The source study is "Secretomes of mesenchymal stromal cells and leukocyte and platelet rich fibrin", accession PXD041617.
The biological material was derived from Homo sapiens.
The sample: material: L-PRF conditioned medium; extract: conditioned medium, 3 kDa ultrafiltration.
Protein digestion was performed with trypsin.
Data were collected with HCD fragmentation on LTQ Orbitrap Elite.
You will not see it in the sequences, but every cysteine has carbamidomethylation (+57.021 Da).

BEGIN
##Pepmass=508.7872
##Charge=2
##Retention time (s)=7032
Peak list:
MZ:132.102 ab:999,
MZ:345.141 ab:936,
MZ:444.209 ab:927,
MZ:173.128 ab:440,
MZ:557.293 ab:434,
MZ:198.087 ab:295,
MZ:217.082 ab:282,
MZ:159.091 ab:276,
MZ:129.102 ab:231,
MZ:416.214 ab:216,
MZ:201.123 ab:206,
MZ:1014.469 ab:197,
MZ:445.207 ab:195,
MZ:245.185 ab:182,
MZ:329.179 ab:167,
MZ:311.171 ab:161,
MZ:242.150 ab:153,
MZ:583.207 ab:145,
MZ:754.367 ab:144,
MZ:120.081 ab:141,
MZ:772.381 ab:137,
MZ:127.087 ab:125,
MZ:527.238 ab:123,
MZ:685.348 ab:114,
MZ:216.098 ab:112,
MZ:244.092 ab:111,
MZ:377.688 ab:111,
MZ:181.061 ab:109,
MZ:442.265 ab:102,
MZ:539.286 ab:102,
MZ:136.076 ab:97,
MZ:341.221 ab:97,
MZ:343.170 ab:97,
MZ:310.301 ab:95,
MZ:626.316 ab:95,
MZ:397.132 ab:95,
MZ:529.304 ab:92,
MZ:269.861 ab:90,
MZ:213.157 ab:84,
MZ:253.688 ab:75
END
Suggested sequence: TDQVIQSLI [99%]
Calculated monoisotopic mass: 1015.5550 Da
Share of listed intensity explained: 73%
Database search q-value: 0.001
Interpreted peaks:
mz,ion
132.10,y1
173.13,internal SL-CO
198.09,internal QS-H2O
201.12,internal SL
213.16,internal VI
216.10,internal QS
217.08,b2
242.15,internal IQ
244.09,internal DQ
245.19,y2
311.17,internal IQS-H2O
329.18,internal IQS
341.22,internal QVI
345.14,b3
416.21,a4
442.27,y4-H2O
444.21,b4
539.29,b5-H2O
557.29,b5
685.35,b6
754.37,b7-H2O
772.38,b7